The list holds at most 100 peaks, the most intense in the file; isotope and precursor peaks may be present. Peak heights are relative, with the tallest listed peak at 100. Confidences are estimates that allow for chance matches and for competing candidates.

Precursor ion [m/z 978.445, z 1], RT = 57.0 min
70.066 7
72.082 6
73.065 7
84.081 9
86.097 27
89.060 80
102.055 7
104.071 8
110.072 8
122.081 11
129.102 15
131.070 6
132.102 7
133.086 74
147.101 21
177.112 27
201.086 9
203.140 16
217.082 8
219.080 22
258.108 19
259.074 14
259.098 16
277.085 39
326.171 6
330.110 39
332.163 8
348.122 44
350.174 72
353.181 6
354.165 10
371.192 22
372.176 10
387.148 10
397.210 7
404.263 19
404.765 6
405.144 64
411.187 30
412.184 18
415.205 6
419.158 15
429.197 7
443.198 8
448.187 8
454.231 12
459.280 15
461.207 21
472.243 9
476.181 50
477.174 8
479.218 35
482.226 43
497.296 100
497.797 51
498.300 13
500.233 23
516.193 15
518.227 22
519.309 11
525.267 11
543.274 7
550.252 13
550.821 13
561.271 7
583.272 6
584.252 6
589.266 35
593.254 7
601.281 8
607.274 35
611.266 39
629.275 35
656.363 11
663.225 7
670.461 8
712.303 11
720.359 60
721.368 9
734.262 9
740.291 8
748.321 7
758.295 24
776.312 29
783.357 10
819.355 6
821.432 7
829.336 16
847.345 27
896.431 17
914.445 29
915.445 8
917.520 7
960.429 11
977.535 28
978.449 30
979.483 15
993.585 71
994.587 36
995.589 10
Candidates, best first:
#1 EEIGAEM(+15.99)AL, probability 0.99
PTMs: oxidation on M7 | Chemical formula: C40H67N9O17S | Theoretical neutral mass: 977.4376 Da | Protein match: 26S proteasome non-ATPase regulatory subunit 2 (PSMD2, Q13200) | Protein positions: 664-672
Marked peaks:
  350.174 y3
  405.144 internal-GAEM(+15.99)
  720.359 y7
  348.122 internal-AEM(+15.99)
  482.226 b5-H2O
  611.266 b6-H2O
  330.110 internal-AEM(+15.99)-H2O
  629.275 b6
  607.274 y6
  479.218 y4
  589.266 y6-H2O
  411.187 b4-H2O
  978.449 precursor
  776.312 b7
  914.445 precursor-CH4SO
  847.345 b8
  86.097 immonium L/I
  758.295 b7-H2O
  500.233 b5
  371.192 internal-EIGA
  461.207 y4-H2O
  258.108 internal-GAE
  829.336 b8-H2O
  203.140 y2
  419.158 internal-AEM(+15.99)A
  550.252 y5
  656.363 y7-CH4SO
  960.429 precursor-H2O
  372.176 b3
  721.368 y7 iso1
  472.243 a5
  601.281 a6
  915.445 precursor-CH4SO iso1
  332.163 y3-H2O
  102.055 a1
  429.197 b4
  132.102 y1
  543.274 y6-CH4SO
  748.321 a7
  819.355 a8

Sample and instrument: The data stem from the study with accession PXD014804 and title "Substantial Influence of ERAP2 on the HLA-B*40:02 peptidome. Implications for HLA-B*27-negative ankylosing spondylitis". The origin of the sample is Homo sapiens. The sample: strain: HMy2.C1R transfected with HLA-B*40:02; material: B lymphoblastoid cells; extract: HLA class I-bound peptides (W6/32 immunoaffinity, acid elution). Digestion enzyme: none used. The instrument was Q Exactive, and the fragmentation method was HCD.